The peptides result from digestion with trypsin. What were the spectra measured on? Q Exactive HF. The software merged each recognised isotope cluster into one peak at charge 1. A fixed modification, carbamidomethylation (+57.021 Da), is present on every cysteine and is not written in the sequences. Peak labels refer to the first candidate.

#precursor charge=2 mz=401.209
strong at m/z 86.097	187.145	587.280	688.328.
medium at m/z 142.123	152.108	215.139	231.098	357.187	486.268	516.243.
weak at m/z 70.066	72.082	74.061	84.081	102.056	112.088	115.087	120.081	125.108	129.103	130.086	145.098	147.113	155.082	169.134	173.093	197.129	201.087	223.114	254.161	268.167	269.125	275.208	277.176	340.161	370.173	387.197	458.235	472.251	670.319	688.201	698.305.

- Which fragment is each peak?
  231.098 [y2 +PD], 387.197 [y3 +R], 516.243 [y4 +E], 587.280 [y5 +A], 688.328 [y6 +T], 215.139 [b2 +LT], 370.173 [y3-NH3], 670.319 [y6-H2O], 197.129 [b2-H2O], 268.167 [b3-H2O], 187.145 [a2], 145.098 [int. TA-CO], 155.082 [int. TA-H2O], 173.093 [int. TA], 201.087 [int. AE], 254.161 [int. RP], 357.187 [int. AER], 458.235 [int. TAER], 70.066 [imm(P)], 74.061 [imm(T)], 86.097 [imm(L/I)], 102.056 [imm(E)], 112.088 [imm(R-NH3)]

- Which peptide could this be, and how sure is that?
  LTAERPD
Chance of being right: 99%